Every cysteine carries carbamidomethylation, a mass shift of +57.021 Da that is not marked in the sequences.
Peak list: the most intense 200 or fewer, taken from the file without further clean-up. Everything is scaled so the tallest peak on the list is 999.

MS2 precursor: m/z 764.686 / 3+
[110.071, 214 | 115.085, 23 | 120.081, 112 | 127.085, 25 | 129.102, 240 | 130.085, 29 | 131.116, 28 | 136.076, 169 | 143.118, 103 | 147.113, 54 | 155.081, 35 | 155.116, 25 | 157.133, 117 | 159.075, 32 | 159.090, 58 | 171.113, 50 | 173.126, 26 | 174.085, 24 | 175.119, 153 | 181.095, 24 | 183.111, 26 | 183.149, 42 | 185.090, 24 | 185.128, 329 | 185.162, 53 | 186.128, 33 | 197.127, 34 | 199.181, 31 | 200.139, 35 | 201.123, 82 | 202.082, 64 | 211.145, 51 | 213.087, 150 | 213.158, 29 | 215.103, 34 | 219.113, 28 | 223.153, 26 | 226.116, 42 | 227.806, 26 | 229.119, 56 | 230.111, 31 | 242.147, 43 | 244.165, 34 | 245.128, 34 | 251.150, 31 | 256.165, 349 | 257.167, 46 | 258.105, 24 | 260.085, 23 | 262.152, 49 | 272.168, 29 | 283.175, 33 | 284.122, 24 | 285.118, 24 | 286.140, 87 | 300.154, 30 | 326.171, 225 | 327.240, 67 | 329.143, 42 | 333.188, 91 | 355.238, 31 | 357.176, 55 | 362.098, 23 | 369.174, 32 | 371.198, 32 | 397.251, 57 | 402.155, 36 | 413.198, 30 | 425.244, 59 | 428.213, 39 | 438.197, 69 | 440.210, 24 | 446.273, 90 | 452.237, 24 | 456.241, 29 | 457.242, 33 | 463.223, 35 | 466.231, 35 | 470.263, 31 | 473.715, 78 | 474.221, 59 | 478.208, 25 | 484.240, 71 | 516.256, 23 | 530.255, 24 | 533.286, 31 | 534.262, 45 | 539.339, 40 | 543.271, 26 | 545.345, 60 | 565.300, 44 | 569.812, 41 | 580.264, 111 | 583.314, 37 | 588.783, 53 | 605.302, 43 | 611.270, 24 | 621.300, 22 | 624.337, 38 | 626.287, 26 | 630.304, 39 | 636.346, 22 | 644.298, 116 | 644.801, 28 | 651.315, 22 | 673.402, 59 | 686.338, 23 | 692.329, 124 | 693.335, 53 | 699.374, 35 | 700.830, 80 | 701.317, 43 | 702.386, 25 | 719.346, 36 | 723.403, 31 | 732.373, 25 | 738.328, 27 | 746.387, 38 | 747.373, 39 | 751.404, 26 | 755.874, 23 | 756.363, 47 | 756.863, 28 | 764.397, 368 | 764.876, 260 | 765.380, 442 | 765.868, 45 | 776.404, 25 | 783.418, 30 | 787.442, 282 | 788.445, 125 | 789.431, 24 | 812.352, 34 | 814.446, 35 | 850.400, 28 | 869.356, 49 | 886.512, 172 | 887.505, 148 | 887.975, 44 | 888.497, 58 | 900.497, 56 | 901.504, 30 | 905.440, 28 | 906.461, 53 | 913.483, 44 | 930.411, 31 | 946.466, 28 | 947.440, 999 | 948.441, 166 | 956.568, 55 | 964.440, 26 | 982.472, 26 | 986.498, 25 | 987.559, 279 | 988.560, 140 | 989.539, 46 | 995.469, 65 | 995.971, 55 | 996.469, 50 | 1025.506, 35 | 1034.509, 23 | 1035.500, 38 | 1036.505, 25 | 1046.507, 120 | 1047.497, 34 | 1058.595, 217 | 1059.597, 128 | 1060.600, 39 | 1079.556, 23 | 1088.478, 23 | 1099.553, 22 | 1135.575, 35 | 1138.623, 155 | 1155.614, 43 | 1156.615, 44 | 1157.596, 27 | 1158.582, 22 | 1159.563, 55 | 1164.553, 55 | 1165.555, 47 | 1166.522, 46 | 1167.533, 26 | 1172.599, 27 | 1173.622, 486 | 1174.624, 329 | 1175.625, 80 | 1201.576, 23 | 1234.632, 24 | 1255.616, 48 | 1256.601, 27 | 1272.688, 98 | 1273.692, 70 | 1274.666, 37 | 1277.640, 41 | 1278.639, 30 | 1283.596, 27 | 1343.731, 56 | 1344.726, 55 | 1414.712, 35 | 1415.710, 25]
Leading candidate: NSTPFMAEHLEETLSAASSNR
Confidence in the match: 0.90
Mods: none
Calculated mass: 2291.0488 Da
Backbone bonds with an ion: 12 of 20
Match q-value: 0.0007
Organism: Mus musculus
Neutral mass: 2291.036 Da
Fragment matches:
- imm H, 110.071
- imm F, 120.081
- a2, 174.085
- y1, 175.119
- b2, 202.082
- b3-H2O, 285.118
- y4, 463.223
- y5-H2O, 516.256
- y5, 534.262
- y6, 605.302
- y12-H2O^2, 630.304
- y7, 692.329
- y7 M+1, 693.335
- y9, 906.461
- y18^2, 995.469
- y18^2 M+1, 995.971
- y18^2 M+2, 996.469
- y10, 1035.500
- y10 M+1, 1036.505
- y11, 1164.553
- y11 M+1, 1165.555
- y12, 1277.640
- y12 M+1, 1278.639
- y13, 1414.712
- y13 M+1, 1415.710
Probably mixed in: LAAVDATVNQVLASR, charge 2, m/z 764.43; its peaks: b2 185.128, b3 256.165, y2 262.152, y3 333.188, y4 446.273, b5 470.263, y6 673.402, y7 787.442, y8 886.512, y9 987.559, y10 1058.595, y11 1173.622, y12 1272.688, y13 1343.731

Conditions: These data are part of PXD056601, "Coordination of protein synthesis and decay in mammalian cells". Sample origin: Mus musculus. Enzymatic digestion was performed using trypsin. How were the spectra acquired? On Orbitrap Exploris 480, using HCD.